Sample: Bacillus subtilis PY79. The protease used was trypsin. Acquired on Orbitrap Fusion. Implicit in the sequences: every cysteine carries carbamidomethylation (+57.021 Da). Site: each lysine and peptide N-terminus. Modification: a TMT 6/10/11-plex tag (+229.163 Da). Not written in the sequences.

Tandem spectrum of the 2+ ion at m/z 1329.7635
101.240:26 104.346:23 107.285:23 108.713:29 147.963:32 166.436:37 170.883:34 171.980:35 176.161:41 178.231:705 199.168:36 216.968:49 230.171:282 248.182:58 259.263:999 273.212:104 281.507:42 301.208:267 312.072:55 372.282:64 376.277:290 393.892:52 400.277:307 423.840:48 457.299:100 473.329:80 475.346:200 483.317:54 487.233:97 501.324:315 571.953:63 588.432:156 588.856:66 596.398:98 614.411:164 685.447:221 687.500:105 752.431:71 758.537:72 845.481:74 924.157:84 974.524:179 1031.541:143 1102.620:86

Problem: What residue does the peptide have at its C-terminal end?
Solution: Lysine, K.

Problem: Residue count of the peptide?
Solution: Its length is 23 residues.

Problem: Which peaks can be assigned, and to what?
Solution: 376.277 (y_1) | 475.346 (y_2) | 588.432 (y_3) | 687.500 (y_4) | 758.537 (y_5) | 301.208 (b_1) | 400.277 (b_2) | 501.324 (b_3) | 614.411 (b_4) | 685.447 (b_5) | 845.481 (b_6) | 974.524 (b_7) | 1031.541 (b_8) | 483.317 (b_3-H2O) | 596.398 (b_4-H2O) | 273.212 (a_1) | 372.282 (a_2) | 473.329 (a_3) | 230.171 (intact tag)

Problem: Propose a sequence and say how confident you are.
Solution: AVTLACEGVNAGIGGPFGAVIVK, fairly confident, 90%

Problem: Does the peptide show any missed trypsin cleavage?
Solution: It has none.

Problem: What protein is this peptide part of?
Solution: Guanine deaminase (guaD, O34598), residues 10 to 32.